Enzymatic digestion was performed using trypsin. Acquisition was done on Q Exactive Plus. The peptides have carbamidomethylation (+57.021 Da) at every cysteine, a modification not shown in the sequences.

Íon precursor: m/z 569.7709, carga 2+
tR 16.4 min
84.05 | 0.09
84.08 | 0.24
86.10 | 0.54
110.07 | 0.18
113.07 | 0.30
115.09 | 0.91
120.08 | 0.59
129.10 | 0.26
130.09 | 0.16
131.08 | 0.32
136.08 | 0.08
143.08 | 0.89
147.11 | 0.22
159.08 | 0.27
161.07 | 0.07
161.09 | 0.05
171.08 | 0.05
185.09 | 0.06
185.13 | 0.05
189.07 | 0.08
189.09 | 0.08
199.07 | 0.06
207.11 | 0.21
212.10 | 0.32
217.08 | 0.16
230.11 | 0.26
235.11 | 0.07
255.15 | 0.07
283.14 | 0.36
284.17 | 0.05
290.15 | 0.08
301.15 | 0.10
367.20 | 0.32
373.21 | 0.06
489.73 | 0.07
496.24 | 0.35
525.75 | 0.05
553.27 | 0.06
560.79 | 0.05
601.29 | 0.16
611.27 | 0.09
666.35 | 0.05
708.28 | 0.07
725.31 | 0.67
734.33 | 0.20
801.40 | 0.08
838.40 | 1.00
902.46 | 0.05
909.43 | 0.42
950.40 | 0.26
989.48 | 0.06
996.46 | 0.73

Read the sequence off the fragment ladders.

For precursor m/z 569.7709 and charge 2+: neutral mass 1137.527 Da.

The y series is read from the C-terminus and starts from water plus a proton (19.018):
y1 147.11: +128.09 = K
y3 367.20: +220.09 = a gap consistent with G + Y
y4 496.24: +129.04 = E
y5 611.27: +115.03 = D
y6 725.31: +114.04 = N
y7 838.40: +113.09 = L/I
y8 909.43: +71.03 = A
y9 996.46: +87.03 = S
Beyond the last y ion, up to the whole peptide (MH+): 142.07 = possibly A + A

b-ion ladder, read starting at the N-terminus, from a single proton (1.007):
b2 143.08: +142.07 = possibly A + A
b3 230.11: +87.03 = S
b4 301.15: +71.04 = A

Result: <gap 142.07>SALNDE<gap 220.09>K, incomplete where a mass is shown. L = Leu or Ile.

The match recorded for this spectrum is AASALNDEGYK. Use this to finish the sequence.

AA weighs 142.074, for the gap of 142.07.
GY weighs 220.085, for the gap of 220.09.
Peptide mass: 1137.530 Da (calculated).

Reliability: very strong
Ion assignments: y7 (838.40); a2 (115.09); b2 (143.08); y9 (996.46); y6 (725.31); Imm-L/I (86.10); y8 (909.43); b4-H2O (283.14); y4 (496.24); b3-H2O (212.10); y3 (367.20); AS-CO internal (131.08); AS internal (159.08); b3 (230.11); y1-H2O (129.10); Imm-K-NH3 (84.08); y1 (147.11); y1-NH3 (130.09); b4 (301.15); Imm-E-H2O (84.05); y5 (611.27); Imm-Y (136.08); y6-NH3 (708.28); y9-H2O^2 (489.73); AL internal (185.13)